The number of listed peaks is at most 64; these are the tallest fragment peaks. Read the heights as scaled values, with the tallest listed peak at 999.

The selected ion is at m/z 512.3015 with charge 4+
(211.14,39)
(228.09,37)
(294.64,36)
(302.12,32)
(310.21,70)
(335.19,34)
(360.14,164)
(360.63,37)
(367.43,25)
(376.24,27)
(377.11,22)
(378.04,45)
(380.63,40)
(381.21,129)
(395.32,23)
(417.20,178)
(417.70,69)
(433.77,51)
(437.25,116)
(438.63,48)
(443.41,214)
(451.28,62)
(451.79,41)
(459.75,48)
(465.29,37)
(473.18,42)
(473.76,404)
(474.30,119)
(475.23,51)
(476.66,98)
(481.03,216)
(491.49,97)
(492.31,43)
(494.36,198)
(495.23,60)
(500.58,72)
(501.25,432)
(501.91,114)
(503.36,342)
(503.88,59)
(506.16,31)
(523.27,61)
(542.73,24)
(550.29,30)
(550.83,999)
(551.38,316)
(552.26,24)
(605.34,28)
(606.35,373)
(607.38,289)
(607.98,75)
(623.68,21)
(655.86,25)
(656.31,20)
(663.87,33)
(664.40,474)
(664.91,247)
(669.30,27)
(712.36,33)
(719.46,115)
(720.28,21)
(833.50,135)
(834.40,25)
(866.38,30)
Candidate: (+304.21)-ATEINLVQLHGDK(+304.21)
Match probability: 99%
Other contenders: none close
Mods: a TMTpro tag on the N-terminus and a TMTpro tag on K13; Molecular formula: C78[13C]14H154N20[15N]4O27; Calculated monoisotopic mass: 2045.1766 Da; Precursor mass error: +0.1 ppm; Share of listed intensity explained: 49%; Bond coverage: 8 of 12; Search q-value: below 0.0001; Protein: DUF124 domain-containing protein (KY5_5525c, A0A291QGG3); Taxon: Streptomyces formicae; Measured neutral mass: 2045.177 Da; Order not fixed by the main ion series: T2-E3, Q8-L9, H10-D12
Ion assignments:
mz,ion
376.24,b1
381.21,y4++
443.41,y9+++
451.28,y1
473.76,b6++
481.03,y10+++
501.25,y6++
550.83,y7++
605.34,y3-H2O
606.35,b3
664.40,y9++
719.46,b4
720.28,b4 isotope
833.50,b5
834.40,b5 isotope

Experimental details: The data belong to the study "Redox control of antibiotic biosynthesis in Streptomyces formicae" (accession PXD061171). Origin (species): Streptomyces formicae. Sample details: material: whole-cell biomass; medium: SFM agar; time: 5 days growth. The digest was prepared with trypsin. Spectra were acquired by CID fragmentation; the instrument was Orbitrap Eclipse. Fragment m/z values are accurate only to about 0.5.